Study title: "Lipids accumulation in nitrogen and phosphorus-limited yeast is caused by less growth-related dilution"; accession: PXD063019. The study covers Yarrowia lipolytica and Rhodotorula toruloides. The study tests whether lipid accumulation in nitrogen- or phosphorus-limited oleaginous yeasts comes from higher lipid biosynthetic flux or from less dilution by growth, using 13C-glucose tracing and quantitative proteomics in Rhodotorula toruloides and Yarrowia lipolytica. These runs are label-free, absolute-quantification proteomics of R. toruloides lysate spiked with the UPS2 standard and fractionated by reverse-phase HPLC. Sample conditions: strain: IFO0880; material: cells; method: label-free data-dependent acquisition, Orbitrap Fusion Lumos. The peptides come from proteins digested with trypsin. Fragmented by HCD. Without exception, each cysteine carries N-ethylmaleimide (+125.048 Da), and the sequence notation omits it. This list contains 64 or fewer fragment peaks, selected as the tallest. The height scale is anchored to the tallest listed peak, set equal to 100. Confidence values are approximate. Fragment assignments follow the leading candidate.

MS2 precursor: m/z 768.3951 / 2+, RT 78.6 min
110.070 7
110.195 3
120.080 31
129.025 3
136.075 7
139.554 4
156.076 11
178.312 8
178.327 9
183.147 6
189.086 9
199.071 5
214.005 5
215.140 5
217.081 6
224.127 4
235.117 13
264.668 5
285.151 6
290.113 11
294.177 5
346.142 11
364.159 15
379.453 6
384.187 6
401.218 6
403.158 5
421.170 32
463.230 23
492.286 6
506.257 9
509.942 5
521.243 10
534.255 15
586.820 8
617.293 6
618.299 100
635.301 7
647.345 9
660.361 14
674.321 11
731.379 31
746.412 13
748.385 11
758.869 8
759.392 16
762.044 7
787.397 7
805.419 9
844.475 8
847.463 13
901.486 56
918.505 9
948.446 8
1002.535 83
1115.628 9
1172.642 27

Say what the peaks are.
156.076 is y1 +H; 384.187 is y3 +EV; 521.243 is y4 +H; 618.299 is y5 +P; 731.379 is y6 +L; 844.475 is y7 +L; 901.486 is y8 +G; 1002.535 is y9 +T; 1115.628 is y10 +L; 1172.642 is y11 +G; 586.820 is y11(2+); 660.361 is y12(2+) +F; 217.081 is b2 +DT; 421.170 is b4 +FG; 534.255 is b5 +L; 635.301 is b6 +T; 805.419 is b8 +GL; 918.505 is b9 +L; 199.071 is b2-H2O; 346.142 is b3-H2O; 403.158 is b4-H2O; 617.293 is b6-H2O; 674.321 is b7-H2O; 787.397 is b8-H2O; 189.086 is a2; 506.257 is a5; 759.392 is precursor-H2O(2+); 215.140 is internal-LT; 235.117 is internal-PH; 364.159 is internal-PHE; 463.230 is internal-PHEV; 110.070 is imm. H; 120.080 is imm. F

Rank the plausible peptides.
1. DTFGLTGLLPHEVH, 0.99

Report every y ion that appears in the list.
y1, y3, y4, y5, y6, y7, y8, y9, y10, y11 and y12.